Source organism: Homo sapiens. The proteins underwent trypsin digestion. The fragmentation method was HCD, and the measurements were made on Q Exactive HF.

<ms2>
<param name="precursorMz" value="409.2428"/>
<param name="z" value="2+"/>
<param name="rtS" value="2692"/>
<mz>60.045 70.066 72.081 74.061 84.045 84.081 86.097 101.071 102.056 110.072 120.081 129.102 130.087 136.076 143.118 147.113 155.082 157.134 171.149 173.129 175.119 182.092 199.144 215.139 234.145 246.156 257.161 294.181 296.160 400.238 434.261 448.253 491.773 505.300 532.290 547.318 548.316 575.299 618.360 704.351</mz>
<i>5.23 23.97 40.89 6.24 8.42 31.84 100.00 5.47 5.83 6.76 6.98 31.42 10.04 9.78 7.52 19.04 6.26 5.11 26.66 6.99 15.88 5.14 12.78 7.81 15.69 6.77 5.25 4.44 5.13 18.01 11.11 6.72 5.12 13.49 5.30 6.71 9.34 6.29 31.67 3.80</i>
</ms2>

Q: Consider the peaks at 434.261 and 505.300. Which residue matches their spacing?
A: For a gap of 71.039, the match is alanine (A), with residue mass 71.037.

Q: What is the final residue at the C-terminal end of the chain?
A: Lysine (K)

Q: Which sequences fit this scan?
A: QALASISK, confident, 99%

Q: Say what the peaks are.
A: y1 (147.11), y2 (234.15), y4 (434.26), y5 (505.30), y1-H2O (129.10), y1-NH3 (130.09), b2-H2O (182.09), b3-NH3 (296.16), a1 (101.07), precursor-H2O(2+) (400.24), immonium S (60.05), immonium Q-NH3 (84.05), immonium K-NH3 (84.08), immonium L/I (86.10)

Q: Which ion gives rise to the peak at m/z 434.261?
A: The peak at m/z 434.261 comes from y4, that is, the last 4 residues (SISK), charge 1+.

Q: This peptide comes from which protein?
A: Leukocyte receptor cluster member 8 (LENG8, Q96PV6), residues 44 to 51.

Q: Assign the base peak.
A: The peak at m/z 86.097 is immonium L/I: the immonium ion of leucine or isoleucine.